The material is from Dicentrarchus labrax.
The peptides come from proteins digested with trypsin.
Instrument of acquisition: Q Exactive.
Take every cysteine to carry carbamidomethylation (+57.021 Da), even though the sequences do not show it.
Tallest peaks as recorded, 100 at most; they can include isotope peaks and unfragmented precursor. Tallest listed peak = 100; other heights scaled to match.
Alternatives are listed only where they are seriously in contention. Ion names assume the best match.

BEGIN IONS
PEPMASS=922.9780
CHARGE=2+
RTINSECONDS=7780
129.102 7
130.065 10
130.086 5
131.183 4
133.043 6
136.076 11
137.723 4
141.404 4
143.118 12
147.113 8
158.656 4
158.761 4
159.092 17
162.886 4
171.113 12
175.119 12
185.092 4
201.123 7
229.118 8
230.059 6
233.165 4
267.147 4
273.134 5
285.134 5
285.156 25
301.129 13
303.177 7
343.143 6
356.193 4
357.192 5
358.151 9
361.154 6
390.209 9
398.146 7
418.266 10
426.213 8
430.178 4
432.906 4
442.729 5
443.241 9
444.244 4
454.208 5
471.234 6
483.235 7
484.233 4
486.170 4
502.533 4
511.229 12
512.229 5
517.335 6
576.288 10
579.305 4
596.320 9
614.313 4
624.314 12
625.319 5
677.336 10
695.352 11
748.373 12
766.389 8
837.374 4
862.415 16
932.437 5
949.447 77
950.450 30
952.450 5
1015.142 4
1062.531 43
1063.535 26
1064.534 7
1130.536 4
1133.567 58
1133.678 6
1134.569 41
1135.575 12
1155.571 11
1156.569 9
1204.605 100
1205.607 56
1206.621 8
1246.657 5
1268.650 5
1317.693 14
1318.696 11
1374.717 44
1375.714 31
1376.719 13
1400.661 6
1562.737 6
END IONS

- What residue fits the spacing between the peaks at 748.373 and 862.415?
  The gap is 114.042, which matches asparagine (N), residue mass 114.043.

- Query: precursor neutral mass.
  Computed: 1843.941 Da. Method: (m/z − 1.00728) × 2.

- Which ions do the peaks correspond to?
  a2 at 143.118, Imm-W at 159.092, b2 at 171.113, y1 at 175.119, internal IS at 201.123, b3-H2O at 267.147, internal NW-CO at 273.134, b3 at 285.156, internal NW at 301.129, y3 at 303.177, internal WGI at 357.192, internal NWG at 358.151, y4 at 390.209, a4 at 443.241, a4 isotope at 444.244, b4-NH3 at 454.208, b4 at 471.234, b5-NH3 at 511.229, b5-NH3 isotope at 512.229, y5 at 576.288, b6-NH3 at 624.314, b6-NH3 isotope at 625.319, y6 at 677.336, b7-NH3 at 695.352, y7 at 748.373, b8-NH3 at 766.389, y8 at 862.415, y9 at 949.447, y9 isotope at 950.450, y10 at 1062.531, y10 isotope at 1063.535, y10 2nd isotope at 1064.534, y11 at 1133.567, y11 isotope at 1134.569, y11 2nd isotope at 1135.575, y12 at 1204.605, y12 isotope at 1205.607, y12 2nd isotope at 1206.621, y13 at 1317.693, y13 isotope at 1318.696, y14 at 1374.717, y14 isotope at 1375.714, y14 2nd isotope at 1376.719

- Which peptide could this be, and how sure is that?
  1. GLNWGIAAISNATWSGAR (99%)

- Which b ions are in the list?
  b2, b3 and b4.

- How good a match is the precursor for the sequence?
  The theoretical value, m/z 922.9737, yields a relative error of +4.6 ppm.

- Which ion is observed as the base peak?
  Peak at m/z 1204.605, assigned y12: the last 12 residues (AAISNATWSGAR), charge 1+.